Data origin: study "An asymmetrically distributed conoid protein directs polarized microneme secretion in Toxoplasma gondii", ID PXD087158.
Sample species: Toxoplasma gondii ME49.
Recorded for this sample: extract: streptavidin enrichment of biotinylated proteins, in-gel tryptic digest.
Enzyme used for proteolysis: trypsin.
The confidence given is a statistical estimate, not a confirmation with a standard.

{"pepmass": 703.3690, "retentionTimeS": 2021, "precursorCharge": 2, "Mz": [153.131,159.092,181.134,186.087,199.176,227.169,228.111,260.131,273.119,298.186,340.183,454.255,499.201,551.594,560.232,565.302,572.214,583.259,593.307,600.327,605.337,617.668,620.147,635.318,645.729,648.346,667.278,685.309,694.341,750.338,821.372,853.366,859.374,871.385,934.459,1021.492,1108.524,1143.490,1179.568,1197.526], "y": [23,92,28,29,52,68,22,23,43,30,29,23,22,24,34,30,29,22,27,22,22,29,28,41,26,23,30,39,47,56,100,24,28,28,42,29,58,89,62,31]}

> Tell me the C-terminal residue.
Arginine, R.

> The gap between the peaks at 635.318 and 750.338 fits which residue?
Gap: 115.020 | Match: aspartate (D) | Residue mass: 115.027

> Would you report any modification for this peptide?
The answer is no.

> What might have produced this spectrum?
LLASSLADASSSQR
Assignment confidence: 0.99
Other contenders: n/a

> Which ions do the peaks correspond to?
{"821.372": "y8", "1179.568": "y12", "1108.524": "y11", "750.338": "y7", "934.459": "y9", "635.318": "y6", "1021.492": "y10"}

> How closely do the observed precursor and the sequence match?
The expected m/z is 703.3677, making the error +1.8 ppm.

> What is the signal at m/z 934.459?
That peak, m/z 934.459, is y9: the last 9 residues (LADASSSQR), charge 1+.

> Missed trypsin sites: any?
None present.